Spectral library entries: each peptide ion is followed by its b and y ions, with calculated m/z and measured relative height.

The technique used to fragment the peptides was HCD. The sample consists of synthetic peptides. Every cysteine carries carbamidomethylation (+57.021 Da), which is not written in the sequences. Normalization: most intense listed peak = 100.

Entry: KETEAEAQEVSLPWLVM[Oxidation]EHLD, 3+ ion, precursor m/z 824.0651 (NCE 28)
134.0448 2 y1
247.1288 7 y2
380.1707 5 y6++
380.1796 5 b7++
384.1878 4 y3
444.2089 6 b8++
488.2351 3 b4
508.7302 25 b9++
513.2303 5 y4
558.2644 10 b10++
559.2722 6 b5
578.2788 100 y9++
601.7804 14 b11++
634.8208 7 y10++
658.3224 6 b12++
660.2657 13 y5
688.3148 12 b6
706.8488 4 b13++
759.3342 30 y6
759.3519 30 b7
872.4182 18 y7
887.4105 17 b8
1016.4531 21 b9
1058.4976 10 y8
1115.5215 13 b10
1155.5503 79 y9
1202.5536 12 b11
1268.6344 5 y10
1315.6376 12 b12
1355.6664 4 y11

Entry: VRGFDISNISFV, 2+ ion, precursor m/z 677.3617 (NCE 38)
118.0863 9 y1
256.1768 6 b2
265.1547 62 y2
313.1983 1 b3
344.6925 3 b6++
352.1867 4 y3
388.2085 4 b7++
445.2299 4 b8++
460.2667 4 b4
465.2708 1 y4
501.7720 4 b9++
545.2880 3 b10++
575.2936 85 b5
688.3777 30 b6
775.4097 22 b7
889.4526 100 b8
1002.5367 10 b9
1089.5687 19 b10
1236.6372 2 b11

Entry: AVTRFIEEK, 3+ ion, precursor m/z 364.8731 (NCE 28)
147.1128 26 y1
171.1128 12 b2
214.6344 1 b4++
276.1554 21 y2
411.2294 3 y6++
428.2616 3 b4
461.7533 100 y7++
511.2875 35 y8++
575.3300 3 b5
665.3505 6 y5
688.4141 1 b6
817.4567 1 b7
821.4516 1 y6
922.4993 1 y7

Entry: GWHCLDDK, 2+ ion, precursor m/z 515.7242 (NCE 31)
147.1128 37 y1
244.1080 16 b2
262.1397 75 y2
377.1667 8 y3
381.1670 25 b3
385.1580 4 b6++
394.1738 100 y6++
487.2134 6 y7++
490.2508 8 y4
541.1976 10 b4
650.2814 41 y5
654.2817 5 b5
769.3086 42 b6
787.3403 47 y6
884.3356 12 b7

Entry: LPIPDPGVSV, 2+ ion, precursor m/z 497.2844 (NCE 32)
118.0863 44 y1
205.1183 100 y2
211.1441 29 b2
324.2282 14 b3
458.2609 7 y5
536.3079 19 b5
690.3821 43 b7
789.4505 26 b8
876.4825 9 b9

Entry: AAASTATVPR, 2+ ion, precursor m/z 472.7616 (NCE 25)
143.0815 88 b2
175.1190 3 y1
214.1186 52 b3
272.1661 39 y5++
272.1717 39 y2
301.1506 20 b4
322.6899 9 y6++
366.2060 3 y7++
371.2401 20 y3
401.7245 7 y8++
402.1983 8 b5
472.2878 92 y4
543.3250 94 y5
574.2831 2 b7
644.3726 84 y6
673.3515 1 b8
731.4046 100 y7
802.4418 81 y8
873.4789 4 y9

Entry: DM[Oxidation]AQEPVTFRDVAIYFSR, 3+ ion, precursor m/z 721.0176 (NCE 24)
175.1190 1 y1
263.0696 45 b2
334.1067 18 b3
409.2194 1 y3
462.1653 12 b4
563.8038 3 y9++
572.2827 4 y4
591.2079 16 b5
637.3380 4 y10++
653.7902 1 b11++
685.3668 3 y5
687.8619 10 y11++
703.3245 3 b12++
737.3961 2 y12++
738.8430 1 b13++
756.4039 8 y6
785.9225 93 y13++
795.3851 1 b14++
850.4437 56 y14++
855.4723 2 y7
888.3768 1 b8
914.4730 49 y15++
949.9916 100 y16++
970.4993 1 y8

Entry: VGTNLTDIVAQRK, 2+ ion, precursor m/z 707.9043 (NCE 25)
147.1128 13 y1
258.1448 8 b3
303.2139 9 y2
372.1878 8 b4
431.2725 10 y3
485.2718 29 b5
502.3096 42 y4
522.3140 3 y9++
579.3355 18 y10++
586.3195 8 b6
601.3780 42 y5
629.8593 45 y11++
634.8515 13 b12++
658.3701 49 y12++
701.3464 31 b7
714.4621 51 y6
814.4305 12 b8
829.4890 45 y7
913.4989 13 b9
930.5367 100 y8
1043.6207 17 y9
1157.6637 8 y10

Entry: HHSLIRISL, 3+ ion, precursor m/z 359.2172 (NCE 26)
110.0706 25 imm. H
132.1019 44 y1
138.0662 7 b2++
181.5822 10 b3++
219.1339 19 y2
275.1251 65 b2
362.1571 35 b3
372.7168 58 b6++
429.2589 21 b7++
472.7749 82 b8++
475.2412 27 b4
488.3191 72 y4
601.4032 100 y5
714.4872 14 y6

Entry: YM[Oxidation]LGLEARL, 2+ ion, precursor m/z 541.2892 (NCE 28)
132.1019 1 y1
288.2030 2 y2
301.1870 1 y5++
311.1060 66 b2
359.2401 14 y3
386.2398 1 y7++
424.1901 12 b3
459.7575 11 y8++
475.7419 3 b8++
481.2115 4 b4
488.2827 16 y4
594.2956 1 b5
601.3668 10 y5
658.3882 66 y6
723.3382 1 b6
771.4723 100 y7
794.3753 1 b7
918.5077 6 y8

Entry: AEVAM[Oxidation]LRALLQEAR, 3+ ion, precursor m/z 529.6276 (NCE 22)
175.1190 1 y1
201.0870 31 b2
246.1561 1 y2
252.1323 1 y4++
300.1554 6 b3
308.6743 1 y5++
365.2163 1 y6++
371.1925 1 b4
375.1987 1 y3
394.2102 1 b7++
400.7349 1 y7++
429.7287 1 b8++
478.7854 2 y8++
486.2708 2 b9++
503.2572 5 y4
535.3275 4 y9++
542.8128 2 b10++
606.8421 1 b11++
608.8452 8 y10++
616.3413 4 y5
644.3637 47 y11++
671.3634 1 b12++
693.8979 100 y12++
729.4254 1 y6
758.4193 5 y13++
787.4131 1 b7
800.4625 1 y7
858.4502 1 b8
971.5342 1 b9
1084.6183 1 b10

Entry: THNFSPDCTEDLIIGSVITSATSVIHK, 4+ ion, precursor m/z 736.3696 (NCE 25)
147.1128 4 y1
239.1139 4 b2
397.2558 4 y3
480.1874 5 b8++
500.2252 4 b4
528.8060 3 y10++
530.7113 3 b9++
587.2573 24 b5
595.2325 4 b10++
621.8563 11 y12++
650.3670 68 y13++
652.7460 38 b11++
684.4039 5 y6
706.9090 100 y14++
709.2881 27 b12++
755.4410 4 y7
763.4510 64 y15++
765.8301 27 b13++
786.0737 10 y22+++
799.3369 11 b7
819.9931 15 y16++
842.4730 10 y8
877.5065 40 y17++
942.0278 19 y18++
943.5208 21 y9
959.3676 9 b8
992.5517 10 y19++
1056.6047 13 y10
1304.4849 5 b11
1417.5688 5 b12

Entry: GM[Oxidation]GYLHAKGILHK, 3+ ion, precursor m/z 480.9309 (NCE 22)
147.1128 3 y1
205.0641 10 b2
262.0856 2 b3
284.1717 1 y2
338.1496 1 b6++
383.7503 2 y7++
397.2558 1 y3
452.2798 4 y8++
508.8218 5 y9++
567.3613 2 y5
590.3535 5 y10++
618.8642 100 y11++
647.8399 5 b12++
766.4934 1 y7
903.5523 1 y8